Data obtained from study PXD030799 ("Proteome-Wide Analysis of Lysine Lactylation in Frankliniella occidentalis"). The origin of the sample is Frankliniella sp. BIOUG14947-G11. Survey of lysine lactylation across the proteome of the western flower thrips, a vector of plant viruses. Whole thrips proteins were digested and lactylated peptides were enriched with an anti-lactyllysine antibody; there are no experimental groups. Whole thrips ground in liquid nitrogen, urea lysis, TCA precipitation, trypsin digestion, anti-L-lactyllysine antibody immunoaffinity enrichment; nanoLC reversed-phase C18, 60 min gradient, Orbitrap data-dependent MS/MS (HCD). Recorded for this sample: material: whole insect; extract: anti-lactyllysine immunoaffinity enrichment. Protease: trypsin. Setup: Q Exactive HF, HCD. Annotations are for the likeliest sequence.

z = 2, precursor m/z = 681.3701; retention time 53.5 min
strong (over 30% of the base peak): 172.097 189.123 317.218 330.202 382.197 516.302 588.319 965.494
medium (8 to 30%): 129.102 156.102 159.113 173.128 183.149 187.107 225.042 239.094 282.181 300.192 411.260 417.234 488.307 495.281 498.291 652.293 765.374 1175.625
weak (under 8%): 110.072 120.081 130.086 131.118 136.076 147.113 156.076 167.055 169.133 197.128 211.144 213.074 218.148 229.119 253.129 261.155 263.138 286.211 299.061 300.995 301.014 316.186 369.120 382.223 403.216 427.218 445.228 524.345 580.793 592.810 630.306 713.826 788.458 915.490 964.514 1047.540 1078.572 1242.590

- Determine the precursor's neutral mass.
  In daltons, 1360.726, from (m/z − 1.00728) × 2.

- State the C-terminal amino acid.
  Lysine, i.e. K.

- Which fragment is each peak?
  147.113 y1 | 261.155 y2 | 652.293 y5 | 765.374 y6 | 965.494 y7 | 1078.572 y8 | 1175.625 y9 | 588.319 y9^2+ | 187.107 b2 | 129.102 y1-18 | 130.086 y1-17 | 159.113 a2 | 411.260 internal PIK[Lactyl] | 498.291 internal SPIK[Lactyl] | 524.345 internal PIK[Lactyl]L | 120.081 Imm-F

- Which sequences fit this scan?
  VSPIK[Lactyl]LFDENK
Assignment confidence: 0.90

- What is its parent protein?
  Synaptic vesicle membrane protein VAT-1 homolog-like (LOC113204748, A0A9C6X6N9, Frankliniella occidentalis), residues 305 to 315 (other genes whose proteins hold it: 1).